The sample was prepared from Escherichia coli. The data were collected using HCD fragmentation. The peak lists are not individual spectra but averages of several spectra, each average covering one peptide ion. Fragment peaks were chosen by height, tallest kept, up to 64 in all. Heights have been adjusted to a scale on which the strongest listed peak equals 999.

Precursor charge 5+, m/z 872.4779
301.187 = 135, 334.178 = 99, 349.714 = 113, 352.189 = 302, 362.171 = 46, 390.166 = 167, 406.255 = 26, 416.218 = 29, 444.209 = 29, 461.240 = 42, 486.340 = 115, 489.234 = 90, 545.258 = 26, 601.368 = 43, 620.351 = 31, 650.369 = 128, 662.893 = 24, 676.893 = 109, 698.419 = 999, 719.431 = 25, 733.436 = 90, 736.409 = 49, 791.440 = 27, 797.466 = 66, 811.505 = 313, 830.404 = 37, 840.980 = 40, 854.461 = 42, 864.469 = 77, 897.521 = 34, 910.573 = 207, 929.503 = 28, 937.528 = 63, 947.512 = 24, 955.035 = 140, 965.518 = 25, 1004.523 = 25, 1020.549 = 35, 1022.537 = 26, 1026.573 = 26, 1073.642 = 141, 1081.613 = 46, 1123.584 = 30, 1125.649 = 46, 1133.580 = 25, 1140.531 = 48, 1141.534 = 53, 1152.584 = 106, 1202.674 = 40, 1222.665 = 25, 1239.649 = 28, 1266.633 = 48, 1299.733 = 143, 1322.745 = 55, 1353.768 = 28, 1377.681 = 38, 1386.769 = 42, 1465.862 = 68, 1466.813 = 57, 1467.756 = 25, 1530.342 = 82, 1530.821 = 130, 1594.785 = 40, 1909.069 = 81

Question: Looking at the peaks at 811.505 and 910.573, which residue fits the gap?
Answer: The separation is 99.068, consistent with valine (V) at residue mass 99.068.

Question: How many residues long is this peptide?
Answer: 39 residues.

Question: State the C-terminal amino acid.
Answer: R = arginine.

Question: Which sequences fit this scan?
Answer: LKEDVLKEAVNLIQSLDPRPGQSIQTGEPEYVIPDVLVR
Estimated confidence: 99%

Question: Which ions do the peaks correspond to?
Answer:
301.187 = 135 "y_5++", 334.178 = 99 "unassigned", 349.714 = 113 "unassigned", 352.189 = 302 "unassigned", 362.171 = 46 "unassigned", 390.166 = 167 "PEY internal", 406.255 = 26 "y_7++", 416.218 = 29 "unassigned", 444.209 = 29 "QSLD internal", 461.240 = 42 "unassigned", 486.340 = 115 "y_4", 489.234 = 90 "PEYV internal", 545.258 = 26 "unassigned", 601.368 = 43 "y_5", 620.351 = 31 "b_11++", 650.369 = 128 "y_11++", 662.893 = 24 "unassigned", 676.893 = 109 "b_12++", 698.419 = 999 "unassigned", 719.431 = 25 "unassigned", 733.436 = 90 "b_13++", 736.409 = 49 "unassigned", 791.440 = 27 "unassigned", 797.466 = 66 "b_14++", 811.505 = 313 "y_7", 830.404 = 37 "unassigned", 840.980 = 40 "b_15++", 854.461 = 42 "unassigned", 864.469 = 77 "unassigned", 897.521 = 34 "b_16++", 910.573 = 207 "y_8", 929.503 = 28 "unassigned", 937.528 = 63 "b_8-H2O", 947.512 = 24 "unassigned", 955.035 = 140 "b_17++", 965.518 = 25 "unassigned", 1004.523 = 25 "unassigned", 1020.549 = 35 "b_28+++", 1022.537 = 26 "unassigned", 1026.573 = 26 "b_9", 1073.642 = 141 "y_9", 1081.613 = 46 "b_19++", 1123.584 = 30 "unassigned", 1125.649 = 46 "b_10", 1133.580 = 25 "unassigned", 1140.531 = 48 "unassigned", 1141.534 = 53 "unassigned", 1152.584 = 106 "unassigned", 1202.674 = 40 "y_10", 1222.665 = 25 "unassigned", 1239.649 = 28 "unassigned", 1266.633 = 48 "unassigned", 1299.733 = 143 "y_11", 1322.745 = 55 "b_24++", 1353.768 = 28 "unassigned", 1377.681 = 38 "unassigned", 1386.769 = 42 "b_25++", 1465.862 = 68 "b_13", 1466.813 = 57 "unassigned", 1467.756 = 25 "unassigned", 1530.342 = 82 "unassigned", 1530.821 = 130 "unassigned", 1594.785 = 40 "unassigned", 1909.069 = 81 "b_17"

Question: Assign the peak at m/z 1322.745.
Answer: Peak m/z 1322.745 -> b_24++: the first 24 residues (LKEDVLKEAVNLIQSLDPRPGQSI), charge 2+.

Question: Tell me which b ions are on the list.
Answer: b9, b10, b11, b12, b13, b14, b15, b16, b17, b19, b24, b25 and b28.